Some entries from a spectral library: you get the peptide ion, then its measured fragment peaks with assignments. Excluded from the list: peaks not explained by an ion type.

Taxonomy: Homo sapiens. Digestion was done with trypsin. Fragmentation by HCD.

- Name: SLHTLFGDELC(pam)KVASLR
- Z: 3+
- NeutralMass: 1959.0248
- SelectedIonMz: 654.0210
m/e & I(rel) & assignment \\
110.071 & 76 & imm(H) \\
159.079 & 7 & AS internal \\
173.127 & 26 & a2 \\
175.118 & 10 & y1 \\
201.122 & 5 & b2 \\
223.155 & 19 & LH-CO internal \\
239.112 & 16 & HT internal \\
251.151 & 26 & LH internal \\
320.172 & 9 & b3-H2O \\
338.183 & 25 & b3 \\
439.234 & 19 & b4 \\
446.276 & 29 & y4 \\
545.306 & 43 & y9 2+ \\
545.346 & 13 & y5 \\
587.313 & 100 & y15 3+ \\
631.324 & 27 & y11 2+ \\
648.010 & 62 & prec-H2O 3+ \\
673.438 & 12 & y6 \\
704.879 & 23 & y12 2+ \\
761.414 & 42 & y13 2+ \\
811.934 & 66 & y14 2+ \\
847.488 & 12 & y7 \\
880.457 & 16 & y15 2+ \\
1000.475 & 7 & b9 \\
1095.546 & 12 & b10-H2O \\
$$$$
P(correct): 90%

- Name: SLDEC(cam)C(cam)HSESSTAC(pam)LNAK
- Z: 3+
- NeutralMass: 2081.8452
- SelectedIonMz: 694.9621
m/e & I(rel) & assignment \\
110.071 & 2 & imm(H) \\
129.103 & 3 & y1-H2O \\
133.043 & 3 & imm(C(cam)) \\
147.112 & 2 & y1 \\
173.129 & 100 & a2 \\
201.123 & 23 & b2 \\
218.150 & 3 & y2 \\
229.117 & 1 & LD internal \\
245.078 & 4 & DE internal \\
315.167 & 2 & y3-NH3 \\
316.151 & 8 & b3 \\
332.194 & 2 & y3 \\
427.177 & 1 & b4-H2O \\
445.194 & 3 & b4 \\
445.281 & 2 & y4 \\
619.322 & 3 & y5 \\
650.800 & 2 & y12-H2O 2+ \\
665.947 & 2 & y17 3+ \\
688.951 & 4 & prec-H2O 3+ \\
690.364 & 5 & y6 \\
697.253 & 1 & b12 2+ \\
739.820 & 7 & y13 2+ \\
791.407 & 1 & y7 \\
810.833 & 1 & y14-H2O 2+ \\
811.313 & 3 & y14-NH3 2+ \\
819.840 & 12 & y14 2+ \\
875.356 & 4 & y15-H2O 2+ \\
878.430 & 1 & y8 \\
884.357 & 9 & y15 2+ \\
932.864 & 5 & y16-H2O 2+ \\
941.877 & 60 & y16 2+ \\
965.463 & 3 & y9 \\
$$$$
P(correct): 90%